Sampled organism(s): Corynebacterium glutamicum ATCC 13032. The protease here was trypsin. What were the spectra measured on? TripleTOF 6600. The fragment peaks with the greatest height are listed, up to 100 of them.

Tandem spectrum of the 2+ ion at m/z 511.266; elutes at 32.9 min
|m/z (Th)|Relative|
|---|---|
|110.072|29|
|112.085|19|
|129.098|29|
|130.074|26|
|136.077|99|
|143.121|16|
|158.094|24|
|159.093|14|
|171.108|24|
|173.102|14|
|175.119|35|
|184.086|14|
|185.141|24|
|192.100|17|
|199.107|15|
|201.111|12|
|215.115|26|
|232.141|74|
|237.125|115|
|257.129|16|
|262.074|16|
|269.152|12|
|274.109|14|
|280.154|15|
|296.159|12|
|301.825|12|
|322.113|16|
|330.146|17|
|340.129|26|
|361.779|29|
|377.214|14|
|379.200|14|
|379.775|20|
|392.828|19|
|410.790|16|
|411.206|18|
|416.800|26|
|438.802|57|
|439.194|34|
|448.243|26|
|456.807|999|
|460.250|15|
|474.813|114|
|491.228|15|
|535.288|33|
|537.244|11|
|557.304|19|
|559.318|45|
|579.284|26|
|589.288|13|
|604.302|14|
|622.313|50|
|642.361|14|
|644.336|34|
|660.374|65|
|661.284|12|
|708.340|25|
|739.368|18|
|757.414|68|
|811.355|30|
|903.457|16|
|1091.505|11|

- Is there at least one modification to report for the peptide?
  No reportable modification.

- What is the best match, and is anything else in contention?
  TYPTVIDGR, very high

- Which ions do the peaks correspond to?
  237.125 = a2, 136.077 = immonium Y, 232.141 = y2, 757.414 = y7, 660.374 = y6, 559.318 = y5, 175.119 = y1, 215.115 = y2-NH3, 158.094 = y1-NH3, 330.146 = y3-NH3, 903.457 = y8-NH3, 460.250 = y4, 642.361 = y6-H2O

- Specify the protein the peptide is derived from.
  UPF0182 protein Cgl0786/cg0896 (Cgl0786, Q8NS93), residues 597 to 605.

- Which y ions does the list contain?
  y1, y2, y4, y5, y6 and y7.

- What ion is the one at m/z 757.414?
  m/z 757.414: y7, the last 7 residues (PTVIDGR), charge 1+.

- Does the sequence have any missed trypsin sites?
  None.